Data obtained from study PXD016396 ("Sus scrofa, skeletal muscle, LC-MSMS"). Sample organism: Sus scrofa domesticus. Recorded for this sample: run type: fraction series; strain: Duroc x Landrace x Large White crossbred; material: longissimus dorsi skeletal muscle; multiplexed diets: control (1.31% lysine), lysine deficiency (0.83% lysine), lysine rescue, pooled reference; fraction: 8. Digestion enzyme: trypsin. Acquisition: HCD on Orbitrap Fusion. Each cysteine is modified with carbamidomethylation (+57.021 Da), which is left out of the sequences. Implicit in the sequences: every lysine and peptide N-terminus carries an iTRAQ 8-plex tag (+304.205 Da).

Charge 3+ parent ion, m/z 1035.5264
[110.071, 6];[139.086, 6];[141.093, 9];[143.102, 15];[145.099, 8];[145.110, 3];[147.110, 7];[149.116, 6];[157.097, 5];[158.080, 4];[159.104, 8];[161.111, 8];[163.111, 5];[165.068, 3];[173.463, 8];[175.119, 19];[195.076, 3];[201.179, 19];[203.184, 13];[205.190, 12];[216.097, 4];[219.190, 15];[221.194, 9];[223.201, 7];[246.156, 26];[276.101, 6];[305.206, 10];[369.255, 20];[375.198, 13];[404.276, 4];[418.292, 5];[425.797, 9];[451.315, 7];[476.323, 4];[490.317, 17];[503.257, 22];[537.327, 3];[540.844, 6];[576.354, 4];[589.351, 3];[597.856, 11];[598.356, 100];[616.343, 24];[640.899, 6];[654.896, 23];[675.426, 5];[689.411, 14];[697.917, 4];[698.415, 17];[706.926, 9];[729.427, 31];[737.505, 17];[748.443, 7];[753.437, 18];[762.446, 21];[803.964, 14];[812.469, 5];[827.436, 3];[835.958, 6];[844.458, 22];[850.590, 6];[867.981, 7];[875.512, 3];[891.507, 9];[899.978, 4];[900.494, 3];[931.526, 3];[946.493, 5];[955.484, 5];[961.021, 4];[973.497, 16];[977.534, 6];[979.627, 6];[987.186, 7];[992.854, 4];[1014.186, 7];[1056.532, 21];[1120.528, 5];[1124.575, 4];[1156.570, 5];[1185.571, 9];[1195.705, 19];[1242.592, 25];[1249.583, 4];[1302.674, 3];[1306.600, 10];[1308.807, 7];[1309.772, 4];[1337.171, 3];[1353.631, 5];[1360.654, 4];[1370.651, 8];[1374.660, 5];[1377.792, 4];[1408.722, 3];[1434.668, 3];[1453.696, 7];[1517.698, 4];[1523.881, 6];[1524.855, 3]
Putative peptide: KLETDISQM[+15.9949]QGEM[+15.9949]EDILQEAR, probability 0.99
Chemical formula: C115[13C]14H218N34[15N]2O47S2 | Theoretical neutral mass: 3103.5627 Da | Share of listed intensity explained: 61% | Backbone bonds with an ion: 20 of 20 | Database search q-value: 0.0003 | Precursor neutral mass: 3103.557 Da
Labelled peaks:
y1	175.119
int(SQ)	216.097
y2	246.156
int(QM[+15.9949])	276.101
b1++	369.255
y3	375.198
b2++	425.797
b3++	490.317
y4	503.257
b4++	540.844
b5-H2O++	589.351
b5++	598.356
y5	616.343
b6++	654.896
b7-H2O++	689.411
b7++	698.415
y6	729.427
b1	737.505
b8-H2O++	753.437
b8++	762.446
y7-NH3	827.436
b9++	835.958
y7	844.458
b2	850.590
b10++	899.978
y8-H2O	955.484
y8	973.497
b3	979.627
parent-CH4SO+++	1014.186
y9-CH4SO	1056.532
y9	1120.528
y10-CH4SO	1185.571
b5	1195.705
y11-CH4SO	1242.592
y10	1249.583
y11	1306.600
b6	1308.807
y12-CH4SO	1370.651
y12	1434.668
b8	1523.881